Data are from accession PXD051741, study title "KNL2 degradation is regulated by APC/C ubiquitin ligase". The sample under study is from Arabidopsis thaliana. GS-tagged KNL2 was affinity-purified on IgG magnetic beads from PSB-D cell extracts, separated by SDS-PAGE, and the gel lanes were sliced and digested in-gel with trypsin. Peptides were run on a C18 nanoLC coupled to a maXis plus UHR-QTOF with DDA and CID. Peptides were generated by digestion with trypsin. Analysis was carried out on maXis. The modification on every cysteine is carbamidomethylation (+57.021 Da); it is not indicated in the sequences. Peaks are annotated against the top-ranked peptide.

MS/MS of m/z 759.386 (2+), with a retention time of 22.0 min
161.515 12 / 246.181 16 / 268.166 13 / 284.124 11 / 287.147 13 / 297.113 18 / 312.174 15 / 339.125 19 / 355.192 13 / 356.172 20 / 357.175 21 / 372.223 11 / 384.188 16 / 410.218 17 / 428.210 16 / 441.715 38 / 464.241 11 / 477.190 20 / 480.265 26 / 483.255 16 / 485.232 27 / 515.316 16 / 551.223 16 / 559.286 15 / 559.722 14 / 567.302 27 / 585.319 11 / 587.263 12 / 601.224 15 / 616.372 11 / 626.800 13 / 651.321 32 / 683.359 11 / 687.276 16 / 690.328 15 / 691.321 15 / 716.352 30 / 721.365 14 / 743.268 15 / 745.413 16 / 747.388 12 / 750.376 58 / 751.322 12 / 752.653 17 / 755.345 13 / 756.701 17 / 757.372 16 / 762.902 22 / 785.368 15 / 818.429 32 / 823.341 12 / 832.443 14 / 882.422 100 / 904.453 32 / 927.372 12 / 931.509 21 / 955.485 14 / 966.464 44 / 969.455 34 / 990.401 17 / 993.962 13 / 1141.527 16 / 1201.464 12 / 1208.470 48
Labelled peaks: y2+ 246.181 | b3+ 357.175 | y5+ 515.316 | b5+ 587.263 | y6+ 616.372 | y7+ 745.413 | prec-H2O++ 750.376 | b7-H2O+ 755.345 | y8+ 832.443 | y9+ 931.509
Assignment: (+42.01)-KADTEVSETPTAVK
Certainty: 0.60
Could also be: something else, probability 0.40
Neutral mass: 1516.757 Da